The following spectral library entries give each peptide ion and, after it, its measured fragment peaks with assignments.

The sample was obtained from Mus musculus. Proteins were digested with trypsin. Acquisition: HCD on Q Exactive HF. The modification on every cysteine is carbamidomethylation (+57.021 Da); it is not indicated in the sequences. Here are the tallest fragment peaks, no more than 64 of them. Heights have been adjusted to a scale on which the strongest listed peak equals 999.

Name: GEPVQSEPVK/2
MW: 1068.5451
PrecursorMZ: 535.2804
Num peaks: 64
76.372 30
84.045 49 immonium E-H2O
84.081 92 immonium K-NH3
86.097 39
96.045 18
97.407 14
100.575 16
101.072 31 immonium Q
102.056 71 immonium E
110.558 20
110.566 17
121.444 17
124.040 52
129.102 174 y1-H2O
130.087 88 y1-NH3
141.066 247
147.113 256 y1
159.077 429 a2
159.091 22
169.134 715 internal PV-CO
170.046 27
185.128 19
187.072 257 b2
197.129 426 internal PV
211.617 33
218.150 25
246.181 23 y2
259.400 18
284.125 55 b3
299.062 43
303.953 35
325.187 159 internal PVQ
325.225 25 y3-H2O
327.130 20 internal QSE-H2O
333.197 20
334.197 37
335.184 19 y6-H2O²⁺
343.234 297 y3
345.141 30 internal QSE
412.218 21 internal PVQS
415.038 24
433.243 39 y8-H2O²⁺
433.738 32 y8-NH3²⁺
434.233 34
442.248 999 y8²⁺
454.270 38 y4-H2O
472.277 24 y4
494.266 18
513.265 21
523.251 86
524.240 28
541.262 134 internal PVQSE
559.308 263 y5
582.135 17
638.316 43 internal PVQSEP
654.262 18
669.357 118 y6-H2O
670.345 232 y6-NH3
687.231 34
687.367 725 y6
737.392 43
757.390 27
786.436 293 y7
883.490 356 y8
Match confidence: secure